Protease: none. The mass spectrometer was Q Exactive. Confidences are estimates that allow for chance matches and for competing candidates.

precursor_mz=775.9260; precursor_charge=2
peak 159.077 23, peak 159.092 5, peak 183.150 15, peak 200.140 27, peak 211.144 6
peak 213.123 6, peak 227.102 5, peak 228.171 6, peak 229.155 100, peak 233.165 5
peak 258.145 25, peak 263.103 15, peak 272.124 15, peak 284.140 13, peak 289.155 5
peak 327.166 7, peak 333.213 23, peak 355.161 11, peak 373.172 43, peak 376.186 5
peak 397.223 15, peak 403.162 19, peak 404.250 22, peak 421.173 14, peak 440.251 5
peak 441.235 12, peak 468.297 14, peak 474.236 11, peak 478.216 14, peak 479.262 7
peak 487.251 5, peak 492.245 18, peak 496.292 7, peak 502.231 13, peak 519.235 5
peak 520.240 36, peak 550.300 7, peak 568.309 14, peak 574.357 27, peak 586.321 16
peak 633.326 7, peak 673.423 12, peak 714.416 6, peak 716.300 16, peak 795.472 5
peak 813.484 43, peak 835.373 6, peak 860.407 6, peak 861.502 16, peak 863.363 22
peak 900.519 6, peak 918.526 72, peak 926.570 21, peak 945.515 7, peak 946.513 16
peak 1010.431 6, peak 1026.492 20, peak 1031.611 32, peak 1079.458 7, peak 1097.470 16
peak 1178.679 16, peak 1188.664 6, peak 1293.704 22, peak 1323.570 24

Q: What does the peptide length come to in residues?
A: Peptide length = 16 residues.

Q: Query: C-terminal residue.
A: Serine (S)

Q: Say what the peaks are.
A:
- 159.077: b2
- 258.145: b3
- 272.124: GVD internal
- 333.213: y3
- 355.161: b4-H2O
- 373.172: b4
- 376.186: DFI internal
- 404.250: y4
- 492.245: a5
- 502.231: b5-H2O
- 520.240: b5
- 574.357: y6
- 633.326: b6
- 673.423: y7
- 860.407: b9-H2O
- 861.502: y9
- 900.519: y10-H2O
- 918.526: y10
- 1031.611: y11
- 1178.679: y12
- 1293.704: y13

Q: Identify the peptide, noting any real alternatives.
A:
1. TGVDFIGSTVGLAKVS 0.99

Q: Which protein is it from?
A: Disintegrin and metalloproteinase domain-containing protein 8 (Adam8, Q05910, Mus musculus), residues 287 to 302.